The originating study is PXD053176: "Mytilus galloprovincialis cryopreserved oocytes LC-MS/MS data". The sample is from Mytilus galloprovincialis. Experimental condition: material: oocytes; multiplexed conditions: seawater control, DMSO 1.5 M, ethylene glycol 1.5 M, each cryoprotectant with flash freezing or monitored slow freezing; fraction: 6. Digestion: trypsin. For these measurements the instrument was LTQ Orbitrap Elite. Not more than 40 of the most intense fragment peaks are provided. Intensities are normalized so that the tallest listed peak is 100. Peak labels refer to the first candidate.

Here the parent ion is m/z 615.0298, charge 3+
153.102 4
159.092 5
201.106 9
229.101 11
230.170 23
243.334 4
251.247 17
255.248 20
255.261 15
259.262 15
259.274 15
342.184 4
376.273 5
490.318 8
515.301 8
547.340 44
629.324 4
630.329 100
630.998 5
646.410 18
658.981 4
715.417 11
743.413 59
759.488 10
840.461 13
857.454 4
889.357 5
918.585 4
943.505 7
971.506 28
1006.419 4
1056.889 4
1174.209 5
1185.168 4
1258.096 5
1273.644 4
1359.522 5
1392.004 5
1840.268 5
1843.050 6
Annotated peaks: y1 +K(+229.16) = 376.273, y2 +N = 490.318, y3 +G = 547.340, y4 +V = 646.410, y5 +L = 759.488, b3 +(+229.16)-GID = 515.301, b4 +D = 630.329, b5 +I = 743.413, b6 +P = 840.461, b7 +M = 971.506, a5 = 715.417, a7 = 943.505, internal PM-28 = 201.106, internal PM = 229.101, internal IPM = 342.184, intact tag = 230.170
Best match: (+229.16)-GIDDIPMILVGNK(+229.16) (prob. 99%)
Modified residues: a TMT 6/10/11-plex tag on the N-terminus and a TMT 6/10/11-plex tag on K13
Molecular formula: C77[13C]8H145N17[15N]2O23S
Theoretical neutral mass: 1842.0691 Da
Precursor mass error: -0.8 ppm
Matched intensity: 68%
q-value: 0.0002
Protein: small monomeric GTPase (MGAL_10B043839, A0A8B6DTV1)
Neutral mass: 1842.068 Da
Order not shown by the fragments: G1-D3